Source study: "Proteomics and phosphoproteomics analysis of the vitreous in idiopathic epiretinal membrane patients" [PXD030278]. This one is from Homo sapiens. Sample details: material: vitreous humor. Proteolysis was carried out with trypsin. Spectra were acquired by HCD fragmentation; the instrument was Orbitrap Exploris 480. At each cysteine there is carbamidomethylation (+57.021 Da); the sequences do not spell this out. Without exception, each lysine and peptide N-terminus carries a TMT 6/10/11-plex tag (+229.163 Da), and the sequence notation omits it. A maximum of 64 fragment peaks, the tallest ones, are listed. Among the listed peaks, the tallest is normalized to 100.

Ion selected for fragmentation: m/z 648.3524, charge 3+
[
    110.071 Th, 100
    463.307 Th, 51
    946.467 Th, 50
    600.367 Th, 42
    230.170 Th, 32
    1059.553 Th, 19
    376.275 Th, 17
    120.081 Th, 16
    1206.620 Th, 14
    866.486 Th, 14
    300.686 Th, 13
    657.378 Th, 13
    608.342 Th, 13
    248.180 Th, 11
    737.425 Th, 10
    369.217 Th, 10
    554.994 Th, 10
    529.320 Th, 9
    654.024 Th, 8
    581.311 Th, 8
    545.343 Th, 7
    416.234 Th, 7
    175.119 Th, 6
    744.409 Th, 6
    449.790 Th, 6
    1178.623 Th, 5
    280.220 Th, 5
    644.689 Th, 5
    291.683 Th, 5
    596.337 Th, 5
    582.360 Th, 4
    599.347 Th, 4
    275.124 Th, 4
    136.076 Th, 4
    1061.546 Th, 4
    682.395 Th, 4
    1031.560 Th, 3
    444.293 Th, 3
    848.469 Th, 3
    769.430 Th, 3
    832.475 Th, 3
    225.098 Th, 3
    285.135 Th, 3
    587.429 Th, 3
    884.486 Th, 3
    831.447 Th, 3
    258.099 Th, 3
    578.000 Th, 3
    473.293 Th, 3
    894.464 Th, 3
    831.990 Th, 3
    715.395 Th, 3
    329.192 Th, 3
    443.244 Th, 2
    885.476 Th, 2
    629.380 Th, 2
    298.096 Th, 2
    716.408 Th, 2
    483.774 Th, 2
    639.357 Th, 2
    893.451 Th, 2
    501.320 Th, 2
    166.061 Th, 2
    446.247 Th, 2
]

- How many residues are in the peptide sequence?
  Peptide length = 13 residues.

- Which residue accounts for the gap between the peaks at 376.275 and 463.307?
  The spacing of 87.032 matches serine (S), whose residue mass is 87.032.

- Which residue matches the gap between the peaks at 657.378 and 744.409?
  Gap: 87.031 | Match: serine (S) | Residue mass: 87.032

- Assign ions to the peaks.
  m/z 376.275: y1 +K
m/z 463.307: y2 +S
m/z 600.367: y3 +H
m/z 300.686: y3²⁺
m/z 737.425: y4 +H
m/z 369.217: y4²⁺
m/z 884.486: y5 +F
m/z 416.234: b2 +GE
m/z 529.320: b3 +L
m/z 657.378: b4 +Q
m/z 744.409: b5 +S
m/z 831.447: b6 +S
m/z 946.467: b7 +D
m/z 1059.553: b8 +L
m/z 1206.620: b9 +F
m/z 582.360: y3-H2O
m/z 291.683: y3-H2O²⁺
m/z 866.486: y5-H2O
m/z 501.320: a3
m/z 629.380: a4
m/z 1031.560: a8
m/z 1178.623: a9
m/z 225.098: internal HS
m/z 275.124: internal HH
m/z 285.135: internal FH
m/z 110.071: imm. H
m/z 120.081: imm. F
m/z 230.170: cleaved tag

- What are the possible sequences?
  GELQSSDLFHHSK
Reliability: almost certain

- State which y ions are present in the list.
  y1, y2, y3, y4 and y5.

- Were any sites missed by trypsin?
  Missed sites: 0.

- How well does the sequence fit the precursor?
  We calculate m/z 648.3511, so the error is +2.0 ppm.

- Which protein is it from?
  Procollagen-lysine,2-oxoglutarate 5-dioxygenase 1 (PLOD1, Q02809), residues 464 to 476.